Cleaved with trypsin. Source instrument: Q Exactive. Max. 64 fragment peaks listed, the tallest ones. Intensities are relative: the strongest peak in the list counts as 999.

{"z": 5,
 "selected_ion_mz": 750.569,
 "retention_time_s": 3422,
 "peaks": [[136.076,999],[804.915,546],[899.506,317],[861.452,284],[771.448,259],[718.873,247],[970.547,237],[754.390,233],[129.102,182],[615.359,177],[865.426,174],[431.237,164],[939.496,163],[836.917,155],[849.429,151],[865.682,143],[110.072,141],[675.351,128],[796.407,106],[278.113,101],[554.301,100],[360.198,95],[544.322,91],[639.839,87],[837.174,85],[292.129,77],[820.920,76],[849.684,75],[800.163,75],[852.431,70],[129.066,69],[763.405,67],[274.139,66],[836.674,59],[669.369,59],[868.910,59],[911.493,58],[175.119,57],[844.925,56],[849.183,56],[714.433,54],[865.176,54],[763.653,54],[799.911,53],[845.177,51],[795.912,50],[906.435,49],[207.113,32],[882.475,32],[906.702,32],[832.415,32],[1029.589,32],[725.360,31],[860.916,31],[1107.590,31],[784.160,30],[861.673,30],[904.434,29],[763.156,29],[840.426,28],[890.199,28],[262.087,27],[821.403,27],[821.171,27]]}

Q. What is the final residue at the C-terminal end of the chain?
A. The residue is arginine (R).

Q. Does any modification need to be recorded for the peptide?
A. Yes, report oxidation on M5 and oxidation on M6.

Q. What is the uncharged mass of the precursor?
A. Result 3747.809 Da; calc: (m/z − 1.00728) × 5.

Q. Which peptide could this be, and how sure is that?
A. GAYNM[Oxidation]M[Oxidation]SNLSREELDKGVITASAGNHAQGVALAGQR
Estimated confidence: 99%

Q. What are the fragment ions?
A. 110.07: imm. H | 129.07: b2+ | 136.08: imm. Y | 175.12: y1+ | 262.09: int NM[Oxidation] | 278.11: int YN | 292.13: b3+ | 360.20: y3+ | 431.24: y4+ | 544.32: y5+ | 554.30: y11++ | 615.36: y6+ | 639.84: y13++ | 669.37: y21+++ | 675.35: y14++ | 714.43: y7+ | 718.87: y15++ | 754.39: y16++ | 771.45: y8+ | 795.91: y17-H2O++ | 796.41: y17-NH3++ | 804.92: y17++ | 861.45: y18++ | 882.48: y9-NH3+ | 899.51: y9+ | 939.50: y20++ | 970.55: y10+ | 1107.59: y11+